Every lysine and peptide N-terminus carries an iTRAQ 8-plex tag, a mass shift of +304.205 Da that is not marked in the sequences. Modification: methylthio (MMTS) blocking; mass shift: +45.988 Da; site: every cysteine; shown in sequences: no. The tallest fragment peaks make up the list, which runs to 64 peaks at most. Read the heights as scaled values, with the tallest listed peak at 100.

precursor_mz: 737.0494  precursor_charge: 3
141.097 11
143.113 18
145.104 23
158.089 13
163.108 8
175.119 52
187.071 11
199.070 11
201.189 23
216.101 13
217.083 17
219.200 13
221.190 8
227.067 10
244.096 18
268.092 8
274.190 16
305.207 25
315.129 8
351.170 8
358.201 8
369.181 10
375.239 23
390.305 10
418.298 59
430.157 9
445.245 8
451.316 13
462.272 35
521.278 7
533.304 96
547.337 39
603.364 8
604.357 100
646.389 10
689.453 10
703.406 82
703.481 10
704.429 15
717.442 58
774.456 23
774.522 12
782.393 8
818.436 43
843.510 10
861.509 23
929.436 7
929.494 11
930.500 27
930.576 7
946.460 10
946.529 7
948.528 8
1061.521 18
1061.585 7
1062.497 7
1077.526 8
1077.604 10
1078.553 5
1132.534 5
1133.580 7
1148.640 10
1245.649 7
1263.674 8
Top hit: LEGLGSSEADQDGLASTVR
Certainty: high
Precursor error: +3.9 ppm | Matched intensity: 64% | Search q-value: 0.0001 | Species: Homo sapiens | Residues whose order the peaks leave open: E8-A9, D10-Q11
Annotated peaks:
y1+	175.119
internal EG	187.071
internal SE-H2O	199.070
internal SE	217.083
y2+	274.190
internal ADQ	315.129
y3+	375.239
a1+	390.305
b1+	418.298
internal ADQD	430.157
y4-NH3+	445.245
y4+	462.272
y5+	533.304
b2+	547.337
b3+	604.357
y6+	646.389
a4+	689.453
y7+	703.406
b4+	717.442
b5+	774.456
y8+	818.436
b6+	861.509
b7+	948.528
y10+	1061.521
b10-H2O+	1245.649

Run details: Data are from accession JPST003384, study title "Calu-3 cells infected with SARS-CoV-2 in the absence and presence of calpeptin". The origin of the sample is Homo sapiens. Recorded for this sample: strain: Calu-3; material: cells. Proteolysis was carried out with trypsin. The mass spectrometer was TripleTOF 5600.